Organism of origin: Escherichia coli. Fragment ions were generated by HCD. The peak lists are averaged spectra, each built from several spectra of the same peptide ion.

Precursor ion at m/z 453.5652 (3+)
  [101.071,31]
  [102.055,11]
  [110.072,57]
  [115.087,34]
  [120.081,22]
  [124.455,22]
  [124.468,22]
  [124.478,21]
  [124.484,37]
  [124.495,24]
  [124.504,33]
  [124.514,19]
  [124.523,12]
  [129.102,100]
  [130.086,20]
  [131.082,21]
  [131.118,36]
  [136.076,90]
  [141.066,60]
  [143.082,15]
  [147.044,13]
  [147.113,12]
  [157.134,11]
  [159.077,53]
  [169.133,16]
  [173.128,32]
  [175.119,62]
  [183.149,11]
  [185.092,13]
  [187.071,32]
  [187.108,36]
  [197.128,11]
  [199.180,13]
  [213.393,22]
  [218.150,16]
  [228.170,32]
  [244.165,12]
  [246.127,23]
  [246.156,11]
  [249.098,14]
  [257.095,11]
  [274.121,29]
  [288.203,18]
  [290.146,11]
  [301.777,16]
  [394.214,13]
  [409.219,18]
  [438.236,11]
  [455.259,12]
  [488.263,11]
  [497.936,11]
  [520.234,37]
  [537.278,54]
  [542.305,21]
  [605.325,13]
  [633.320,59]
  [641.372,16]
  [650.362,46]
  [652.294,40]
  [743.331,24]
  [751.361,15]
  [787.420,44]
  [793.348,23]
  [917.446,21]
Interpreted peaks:
175.12,y(1) +R
246.16,y(2) +A
409.22,y(3) +Y
537.28,y(4) +Q
650.36,y(5) +I
787.42,y(6) +H
394.21,y(6)^2
187.07,b(2) +AD
159.08,a(2)
101.07,Q immonium
110.07,H immonium
136.08,Y immonium
Match: ADVSAQHIQYAR (99%)
Modified residues: none; Monoisotopic mass: 1357.6739 Da; Matched intensity: 30%; Bonds covered: 7 of 11; Protein match: 4-hydroxy-2-oxovalerate aldolase (mhpE, P51020); Protein positions: 116-127